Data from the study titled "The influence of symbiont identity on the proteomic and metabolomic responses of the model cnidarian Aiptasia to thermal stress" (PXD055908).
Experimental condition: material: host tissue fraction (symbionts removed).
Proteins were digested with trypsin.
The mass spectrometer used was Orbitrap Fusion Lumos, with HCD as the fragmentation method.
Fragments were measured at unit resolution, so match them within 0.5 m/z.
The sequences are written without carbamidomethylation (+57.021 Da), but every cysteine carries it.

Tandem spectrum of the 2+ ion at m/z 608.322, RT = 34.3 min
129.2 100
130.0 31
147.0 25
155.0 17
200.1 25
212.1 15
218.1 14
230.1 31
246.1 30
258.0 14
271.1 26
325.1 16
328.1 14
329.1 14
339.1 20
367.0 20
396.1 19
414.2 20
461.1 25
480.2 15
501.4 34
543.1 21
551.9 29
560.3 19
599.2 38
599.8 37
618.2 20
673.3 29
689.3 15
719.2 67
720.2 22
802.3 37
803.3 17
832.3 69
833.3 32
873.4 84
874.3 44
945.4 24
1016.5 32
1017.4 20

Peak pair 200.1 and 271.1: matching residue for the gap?
Measured gap 71.0 versus residue mass 71.0: a match to alanine (A).

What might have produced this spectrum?
QAAIITAEGDAR - confident

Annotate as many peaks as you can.
b(2) (200.1), y(2) (246.1), b(3) (271.1), b(4)-NH3 (367.0), b(5)-NH3 (480.2), prec-H2O²⁺ (599.2), y(6) (618.2), y(7) (719.2), y(7) M+1 (720.2), y(8) (832.3), y(8) M+1 (833.3), y(9) (945.4), y(10) (1016.5), y(10) M+1 (1017.4)

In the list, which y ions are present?
y2, y6, y7, y8, y9 and y10.

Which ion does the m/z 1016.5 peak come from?
That peak, m/z 1016.5, is y(10): the last 10 residues (AIITAEGDAR), charge 1+.

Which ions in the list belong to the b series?
b2 and b3.

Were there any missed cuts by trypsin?
No missed cleavages.